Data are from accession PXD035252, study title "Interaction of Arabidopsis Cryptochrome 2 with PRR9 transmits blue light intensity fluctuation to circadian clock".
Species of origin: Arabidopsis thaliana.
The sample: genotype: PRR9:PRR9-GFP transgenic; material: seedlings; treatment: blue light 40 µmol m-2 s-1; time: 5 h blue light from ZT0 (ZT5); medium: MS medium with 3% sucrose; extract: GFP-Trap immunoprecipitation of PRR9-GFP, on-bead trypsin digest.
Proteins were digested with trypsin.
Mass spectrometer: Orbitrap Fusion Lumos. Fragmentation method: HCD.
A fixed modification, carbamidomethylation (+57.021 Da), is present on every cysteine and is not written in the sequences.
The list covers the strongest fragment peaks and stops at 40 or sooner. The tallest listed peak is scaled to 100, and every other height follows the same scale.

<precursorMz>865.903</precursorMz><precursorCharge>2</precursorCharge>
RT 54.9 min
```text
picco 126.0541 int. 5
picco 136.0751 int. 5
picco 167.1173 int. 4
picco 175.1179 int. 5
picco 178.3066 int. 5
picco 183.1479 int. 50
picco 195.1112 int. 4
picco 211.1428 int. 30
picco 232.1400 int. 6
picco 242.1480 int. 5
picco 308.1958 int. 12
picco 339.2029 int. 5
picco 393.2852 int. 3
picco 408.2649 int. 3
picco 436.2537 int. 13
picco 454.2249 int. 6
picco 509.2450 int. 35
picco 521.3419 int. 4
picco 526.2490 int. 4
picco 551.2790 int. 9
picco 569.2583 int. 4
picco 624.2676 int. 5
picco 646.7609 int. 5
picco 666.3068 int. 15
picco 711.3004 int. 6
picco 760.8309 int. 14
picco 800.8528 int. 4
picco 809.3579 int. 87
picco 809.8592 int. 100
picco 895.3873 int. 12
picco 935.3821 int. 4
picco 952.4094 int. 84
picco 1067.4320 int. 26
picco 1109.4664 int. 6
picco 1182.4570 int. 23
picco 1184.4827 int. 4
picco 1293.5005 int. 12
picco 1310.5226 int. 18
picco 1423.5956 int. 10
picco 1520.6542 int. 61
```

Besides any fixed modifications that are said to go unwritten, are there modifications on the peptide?
The answer is no.

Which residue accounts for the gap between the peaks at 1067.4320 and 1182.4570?
For a gap of 115.0250, the match is aspartate (D), with residue mass 115.0269.

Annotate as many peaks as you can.
136.0751 is Y immonium; 167.1173 is internal PP-CO; 175.1179 is y_1; 183.1479 is a_2; 195.1112 is internal PP; 211.1428 is b_2; 232.1400 is y_2; 242.1480 is internal LQ; 308.1958 is b_3; 339.2029 is internal PLQ; 436.2537 is internal PPLQ; 454.2249 is internal PLQD; 509.2450 is y_4; 551.2790 is internal PPLQD; 569.2583 is internal PLQDD; 624.2676 is y_5; 646.7609 is y_12-H2O++; 666.3068 is internal PPLQDD; 711.3004 is y_6; 760.8309 is y_14++; 800.8528 is y_15-NH3++; 809.3579 is y_15++; 809.8592 is y_15++ iso1; 895.3873 is y_8; 935.3821 is y_9-NH3; 952.4094 is y_9; 1067.4320 is y_10; 1182.4570 is y_11; 1293.5005 is y_12-NH3; 1310.5226 is y_12; 1423.5956 is y_13; 1520.6542 is y_14

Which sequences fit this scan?
LPPLQDDGPSSDNYGR
Confidence: very high